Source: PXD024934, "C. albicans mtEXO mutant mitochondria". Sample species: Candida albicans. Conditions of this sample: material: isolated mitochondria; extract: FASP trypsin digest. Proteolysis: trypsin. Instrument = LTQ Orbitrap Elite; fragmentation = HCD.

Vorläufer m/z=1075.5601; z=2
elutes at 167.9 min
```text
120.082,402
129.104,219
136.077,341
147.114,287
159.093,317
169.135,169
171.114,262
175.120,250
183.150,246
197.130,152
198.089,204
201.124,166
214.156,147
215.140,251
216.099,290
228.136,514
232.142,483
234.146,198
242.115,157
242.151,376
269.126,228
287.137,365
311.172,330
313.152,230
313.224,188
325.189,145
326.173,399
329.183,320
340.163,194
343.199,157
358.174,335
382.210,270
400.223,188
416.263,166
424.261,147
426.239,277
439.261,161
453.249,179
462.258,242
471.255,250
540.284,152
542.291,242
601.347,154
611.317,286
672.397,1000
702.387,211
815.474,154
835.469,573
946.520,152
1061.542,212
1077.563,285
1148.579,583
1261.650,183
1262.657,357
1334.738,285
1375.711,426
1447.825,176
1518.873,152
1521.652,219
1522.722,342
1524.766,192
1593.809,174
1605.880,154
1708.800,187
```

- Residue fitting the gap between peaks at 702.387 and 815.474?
  Peak-to-peak difference 113.087; matches leucine or isoleucine (L/I), residue mass 113.084.

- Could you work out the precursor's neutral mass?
  It is 2149.106 Da, since (m/z − 1.00728) × 2 gives that value.

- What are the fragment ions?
  * 175.120 = y_1 +R
* 232.142 = y_2 +G
* 416.263 = y_4 +AI
* 601.347 = y_6 +NA
* 702.387 = y_7 +T
* 815.474 = y_8 +L
* 946.520 = y_9 +M
* 1061.542 = y_10 +D
* 1148.579 = y_11 +S
* 1261.650 = y_12 +L
* 1375.711 = y_13 +N
* 1593.809 = y_15 +AF
* 171.114 = b_2 +VA
* 228.136 = b_3 +G
* 424.261 = b_5-H2O
* 242.151 = int. AGL
* 269.126 = int. TNA-H2O
* 287.137 = int. TNA
* 311.172 = int. LTN-H2O
* 329.183 = int. LTN
* 343.199 = int. AGLT
* 358.174 = int. TNAA
* 400.223 = int. LTNA
* 120.082 = F immonium

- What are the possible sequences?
  VAGLTDAFNLSDMLTNAAIGR
Match probability: 95%

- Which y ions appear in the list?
  y1, y2, y4, y6, y7, y8, y9, y10, y11, y12, y13 and y15.

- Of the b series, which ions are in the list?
  b2 and b3.